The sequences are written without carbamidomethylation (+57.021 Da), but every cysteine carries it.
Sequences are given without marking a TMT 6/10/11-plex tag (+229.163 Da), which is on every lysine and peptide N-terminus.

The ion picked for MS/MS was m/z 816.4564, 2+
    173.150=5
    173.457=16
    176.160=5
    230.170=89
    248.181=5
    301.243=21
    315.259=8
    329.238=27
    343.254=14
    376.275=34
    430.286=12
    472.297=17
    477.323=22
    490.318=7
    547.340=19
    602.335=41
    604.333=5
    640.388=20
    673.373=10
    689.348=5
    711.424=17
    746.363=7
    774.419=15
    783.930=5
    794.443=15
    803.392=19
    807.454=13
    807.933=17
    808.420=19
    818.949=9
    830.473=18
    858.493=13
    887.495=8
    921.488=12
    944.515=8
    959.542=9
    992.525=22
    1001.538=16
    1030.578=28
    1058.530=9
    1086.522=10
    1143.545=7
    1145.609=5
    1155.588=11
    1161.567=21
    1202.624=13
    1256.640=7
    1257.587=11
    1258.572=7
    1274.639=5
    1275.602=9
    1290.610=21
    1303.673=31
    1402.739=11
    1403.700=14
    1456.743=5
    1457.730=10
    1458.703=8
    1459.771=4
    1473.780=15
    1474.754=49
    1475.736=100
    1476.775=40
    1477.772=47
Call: VTGDATFAYTK
Confidence in the match: 99%
Mods: only the fixed ones
Share of listed intensity explained: 42%
Bonds covered: 10 of 10
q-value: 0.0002
Taxon: Homo sapiens
Residues whose order the peaks leave open: none
Labelled peaks: 230.170 = tag ion | 301.243 = a1 | 329.238 = b1 | 376.275 = y1 | 430.286 = b2 | 477.323 = y2 | 602.335 = b4 | 640.388 = y3 | 673.373 = b5 | 711.424 = y4 | 774.419 = b6 | 807.454 = precursor-H2O²⁺ | 858.493 = y5 | 921.488 = b7 | 959.542 = y6 | 992.525 = b8 | 1030.578 = y7 | 1145.609 = y8 | 1155.588 = b9 | 1202.624 = y9 | 1256.640 = b10 | 1303.673 = y10
Likely interfering peptide: LECGGGPWGNK (2+), giving 472.297 = b2 | 490.318 = y2 | 547.340 = y3 | 689.348 = b4 | 803.392 = b6 | 830.473 = y5 | 887.495 = y6 | 944.515 = y7 | 1001.538 = y8 | 1086.522 = b8 | 1143.545 = b9 | 1161.567 = y9 | 1257.587 = b10 | 1290.610 = y10

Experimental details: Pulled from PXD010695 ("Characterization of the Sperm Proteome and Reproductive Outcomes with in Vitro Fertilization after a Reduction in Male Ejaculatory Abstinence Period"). Taxonomy: Homo sapiens. Conditions of this sample: material: sperm from semen; clinical group: normal. The protease here was trypsin. Peptides were fragmented with HCD and the spectra were recorded on Orbitrap Fusion.